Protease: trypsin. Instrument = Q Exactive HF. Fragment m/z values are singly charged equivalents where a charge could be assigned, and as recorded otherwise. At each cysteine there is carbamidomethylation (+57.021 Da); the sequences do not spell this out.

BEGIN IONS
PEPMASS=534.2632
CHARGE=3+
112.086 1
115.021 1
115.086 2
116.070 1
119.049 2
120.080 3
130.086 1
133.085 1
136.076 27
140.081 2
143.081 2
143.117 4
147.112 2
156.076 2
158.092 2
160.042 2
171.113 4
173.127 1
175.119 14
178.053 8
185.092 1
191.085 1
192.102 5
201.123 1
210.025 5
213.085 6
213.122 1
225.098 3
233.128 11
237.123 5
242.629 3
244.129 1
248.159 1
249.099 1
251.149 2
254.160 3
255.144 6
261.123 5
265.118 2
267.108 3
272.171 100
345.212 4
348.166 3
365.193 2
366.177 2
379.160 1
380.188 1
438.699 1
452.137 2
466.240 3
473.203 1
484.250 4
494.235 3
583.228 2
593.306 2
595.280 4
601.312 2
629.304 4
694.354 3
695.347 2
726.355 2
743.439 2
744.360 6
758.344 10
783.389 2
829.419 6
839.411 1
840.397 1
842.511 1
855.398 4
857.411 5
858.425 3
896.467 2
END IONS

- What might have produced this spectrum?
  1) YTNLHEVPYPDPR | 0.99

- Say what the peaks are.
    112.086 imm(R-NH3)
  136.076 imm(Y)
  158.092 y1-NH3
  175.119 y1
  185.092 internal-PD-CO
  213.085 internal-PD
  233.128 internal-PY-CO
  237.123 a2
  242.629 y4 2+
  249.099 internal-HE-H2O
  251.149 internal-LH
  254.160 y2-H2O
  255.144 y2-NH3
  261.123 internal-PY
  265.118 b2
  267.108 internal-HE
  272.171 y2
  348.166 internal-HEV-H2O
  365.193 internal-NLH
  366.177 internal-HEV
  379.160 b3
  466.240 y4-H2O
  473.203 internal-PYPD
  484.250 y4
  494.235 internal-NLHE
  601.312 a5
  629.304 b5
  726.355 y6-H2O
  744.360 y6
  758.344 b6
  829.419 a7
  857.411 b7

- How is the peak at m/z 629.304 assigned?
  The identity of the m/z 629.304 peak is b5: the first 5 residues (YTNLH), charge 1+.

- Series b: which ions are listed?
  b2, b3, b5, b6 and b7.

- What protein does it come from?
  Heat shock 70 kDa protein 4L (Hspa4l, P48722), residues 446 to 458.

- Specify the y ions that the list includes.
  y1, y2, y4 and y6.